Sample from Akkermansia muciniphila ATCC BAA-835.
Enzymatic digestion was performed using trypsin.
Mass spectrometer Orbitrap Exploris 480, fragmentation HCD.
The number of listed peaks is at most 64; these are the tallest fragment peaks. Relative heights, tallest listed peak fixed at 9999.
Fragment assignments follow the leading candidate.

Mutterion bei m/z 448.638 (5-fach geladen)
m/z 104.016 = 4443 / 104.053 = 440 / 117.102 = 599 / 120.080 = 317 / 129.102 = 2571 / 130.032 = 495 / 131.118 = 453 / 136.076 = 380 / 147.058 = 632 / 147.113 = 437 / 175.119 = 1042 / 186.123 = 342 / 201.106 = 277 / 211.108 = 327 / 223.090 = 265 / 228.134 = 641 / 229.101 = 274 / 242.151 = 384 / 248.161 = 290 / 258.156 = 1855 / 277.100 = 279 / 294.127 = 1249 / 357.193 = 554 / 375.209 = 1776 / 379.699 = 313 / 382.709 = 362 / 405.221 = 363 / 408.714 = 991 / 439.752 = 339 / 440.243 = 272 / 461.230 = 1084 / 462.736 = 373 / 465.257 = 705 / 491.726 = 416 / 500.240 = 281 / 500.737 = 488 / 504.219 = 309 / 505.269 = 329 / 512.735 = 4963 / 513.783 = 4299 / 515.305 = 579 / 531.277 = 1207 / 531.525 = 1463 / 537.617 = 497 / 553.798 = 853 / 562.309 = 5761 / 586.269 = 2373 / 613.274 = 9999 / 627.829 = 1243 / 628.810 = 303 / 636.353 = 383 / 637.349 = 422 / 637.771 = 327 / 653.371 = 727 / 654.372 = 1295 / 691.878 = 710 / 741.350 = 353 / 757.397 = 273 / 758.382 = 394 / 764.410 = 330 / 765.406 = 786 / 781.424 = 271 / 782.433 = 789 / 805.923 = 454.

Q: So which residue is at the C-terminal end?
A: That is arginine (R).

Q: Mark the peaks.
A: 175.119 is y(1) +R, 408.714 is y(6) 2+, 465.257 is y(7) 2+ +L, 513.783 is y(8) 2+ +P, 562.309 is y(9) 2+ +P, 375.209 is y(9) 3+, 627.829 is y(10) 2+ +M, 691.878 is y(11) 2+ +K, 757.397 is y(12) 2+ +M, 505.269 is y(12) 3+, 805.923 is y(13) 2+ +P, 537.617 is y(13) 3+, 228.134 is b(2) +VQ, 553.798 is y(9)-NH3 2+, 211.108 is b(2)-NH3, 357.193 is internal-KPM, 104.053 is imm(M), 136.076 is imm(Y)

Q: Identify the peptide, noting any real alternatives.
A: VQESGKPMKMPPLNAYHRR [0.99]

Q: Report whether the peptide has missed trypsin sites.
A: The sequence shows 2: after K9 and R18.

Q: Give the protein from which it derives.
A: KH domain-containing protein (CXT95_09190, A0A2N8HZ16), residues 100 to 118.

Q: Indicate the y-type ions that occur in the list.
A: y1, y6, y7, y8, y9, y10, y11, y12 and y13.

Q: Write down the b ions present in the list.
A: b2.